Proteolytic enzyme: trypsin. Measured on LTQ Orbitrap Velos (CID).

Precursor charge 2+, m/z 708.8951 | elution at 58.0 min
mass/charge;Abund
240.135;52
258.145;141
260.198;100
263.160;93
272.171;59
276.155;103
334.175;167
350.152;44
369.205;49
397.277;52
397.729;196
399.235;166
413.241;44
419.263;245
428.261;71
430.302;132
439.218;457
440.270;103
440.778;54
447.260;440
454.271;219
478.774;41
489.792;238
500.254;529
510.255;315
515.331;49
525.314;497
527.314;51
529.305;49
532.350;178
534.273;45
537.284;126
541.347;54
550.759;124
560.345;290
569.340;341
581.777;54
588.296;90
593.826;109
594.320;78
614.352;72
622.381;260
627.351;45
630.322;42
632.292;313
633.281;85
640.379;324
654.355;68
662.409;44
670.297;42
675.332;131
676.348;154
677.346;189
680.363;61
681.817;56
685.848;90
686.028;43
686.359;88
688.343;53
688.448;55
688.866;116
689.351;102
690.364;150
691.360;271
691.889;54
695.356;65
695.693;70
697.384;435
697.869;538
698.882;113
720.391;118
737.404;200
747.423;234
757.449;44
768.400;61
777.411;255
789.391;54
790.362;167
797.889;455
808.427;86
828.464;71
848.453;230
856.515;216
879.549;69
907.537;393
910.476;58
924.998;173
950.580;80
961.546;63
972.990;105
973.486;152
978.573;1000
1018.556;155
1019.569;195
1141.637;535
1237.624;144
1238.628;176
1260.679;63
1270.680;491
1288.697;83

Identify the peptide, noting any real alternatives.
RIEAVAGPLAYQ[Deamidated]K, 0.99

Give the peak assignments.
b10+ at 978.573, b11+ at 1141.637, b12+ at 1270.680, y3+ at 439.218, b9+ at 907.537, b5+ at 569.340, b6+ at 640.379, y4+ at 510.255, y7+ at 777.411, b10++ at 489.792, y8+ at 848.453, b9++ at 454.271, b8++ at 397.729, b3+ at 399.235, y10+ at 1018.556, y2-H2O+ at 258.145, y6+ at 720.391, y2+ at 276.155, a10+ at 950.580, b10-NH3+ at 961.546, y12+ at 1260.679, a5+ at 541.347, int IEAV at 413.241

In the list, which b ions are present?
b3, b5, b6, b8, b9, b10, b11 and b12.

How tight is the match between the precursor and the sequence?
-1.1 ppm, based on a calculated m/z of 708.8959.

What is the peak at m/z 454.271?
The ion b9++ accounts for m/z 454.271: the first 9 residues (RIEAVAGPL), charge 2+.

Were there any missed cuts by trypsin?
The chain stayed uncut after R1, which makes 1.